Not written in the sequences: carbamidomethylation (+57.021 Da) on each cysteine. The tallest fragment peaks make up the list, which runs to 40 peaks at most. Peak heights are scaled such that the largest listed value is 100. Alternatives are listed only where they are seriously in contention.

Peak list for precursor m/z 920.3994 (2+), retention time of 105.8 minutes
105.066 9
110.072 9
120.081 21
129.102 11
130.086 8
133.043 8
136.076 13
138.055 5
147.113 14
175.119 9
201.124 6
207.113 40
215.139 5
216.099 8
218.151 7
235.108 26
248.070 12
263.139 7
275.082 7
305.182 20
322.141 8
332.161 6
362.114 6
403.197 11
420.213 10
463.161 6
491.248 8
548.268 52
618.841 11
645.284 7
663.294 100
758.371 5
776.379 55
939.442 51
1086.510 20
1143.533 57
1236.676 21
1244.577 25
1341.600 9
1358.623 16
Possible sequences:
* SFSCNTGFYLN(deam)GADSAK 99%
Mass error: +3.3 ppm
Bond coverage: 15 of 16
From protein: Beta-2-glycoprotein 1 (APOH, P02749)
Protein positions: 107-123
Species: Homo sapiens
Measured neutral mass: 1838.784 Da
Residues whose order the peaks leave open: S1-F2
Identified fragments:
m/z 120.081: imm F
m/z 129.102: y1-H2O
m/z 130.086: y1-NH3
m/z 133.043: imm C(cam)
m/z 136.076: imm Y
m/z 147.113: y1
m/z 201.124: y2-NH3
m/z 207.113: a2
m/z 216.099: int. NT
m/z 218.151: y2
m/z 235.108: b2
m/z 248.070: int. SC
m/z 275.082: int. CN
m/z 305.182: y3
m/z 322.141: b3
m/z 362.114: int. SCN
m/z 420.213: y4
m/z 463.161: int. SCNT
m/z 491.248: y5
m/z 548.268: y6
m/z 645.284: y7-H2O
m/z 663.294: y7
m/z 758.371: y8-H2O
m/z 776.379: y8
m/z 939.442: y9
m/z 1086.510: y10
m/z 1143.533: y11
m/z 1244.577: y12
m/z 1341.600: y13-NH3
m/z 1358.623: y13

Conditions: Taxonomy: Homo sapiens. MS2 fragmentation method: HCD.